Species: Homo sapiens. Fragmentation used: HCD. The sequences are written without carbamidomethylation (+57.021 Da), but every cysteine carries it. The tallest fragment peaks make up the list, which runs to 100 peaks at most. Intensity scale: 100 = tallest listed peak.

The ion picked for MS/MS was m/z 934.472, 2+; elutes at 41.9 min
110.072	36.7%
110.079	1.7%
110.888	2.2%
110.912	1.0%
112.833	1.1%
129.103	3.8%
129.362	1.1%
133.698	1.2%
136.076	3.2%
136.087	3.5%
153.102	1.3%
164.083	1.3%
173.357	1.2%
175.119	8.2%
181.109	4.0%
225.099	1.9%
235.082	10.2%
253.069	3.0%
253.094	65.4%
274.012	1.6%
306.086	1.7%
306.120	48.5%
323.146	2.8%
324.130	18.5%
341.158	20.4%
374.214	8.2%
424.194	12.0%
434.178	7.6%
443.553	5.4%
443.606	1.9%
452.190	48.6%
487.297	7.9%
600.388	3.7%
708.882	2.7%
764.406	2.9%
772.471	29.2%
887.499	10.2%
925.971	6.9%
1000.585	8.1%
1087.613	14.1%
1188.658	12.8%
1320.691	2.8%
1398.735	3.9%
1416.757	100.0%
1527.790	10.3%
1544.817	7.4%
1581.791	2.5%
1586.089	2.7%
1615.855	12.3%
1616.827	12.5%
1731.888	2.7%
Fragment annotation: y1 +R at 175.119; y3 +AQ at 374.214; y4 +L at 487.297; y5 +I at 600.388; y7 +TA at 772.471; y8 +D at 887.499; y9 +L at 1000.585; y10 +S at 1087.613; y11 +T at 1188.658; y13 +PM at 1416.757; y13++ at 708.882; y14 +Q at 1544.817; y15 +A at 1615.855; b2 +HD at 253.094; b3 +A at 324.130; b4 +Q at 452.190; y13-H2O at 1398.735; y14-NH3 at 1527.790; y14-NH3++ at 764.406; b2-H2O at 235.082; b3-H2O at 306.120; b4-H2O at 434.178; a2 at 225.099; a4 at 424.194; p-NH3++ at 925.971; immonium H at 110.072
Plausible peptides: {"HDAQPMTSLDTAILAQR": "almost certain"}
PTMs: none; Molecular formula: C78H130N24O27S; Share of listed intensity explained: 85%; From protein: Serine/threonine-protein kinase 40 (STK40, Q8N2I9); Position in protein: 415-431; Species: Homo sapiens; Measured neutral mass: 1866.929 Da; Stretches of unproven order: H1-D2, P5-M6, T11-A12, A15-Q16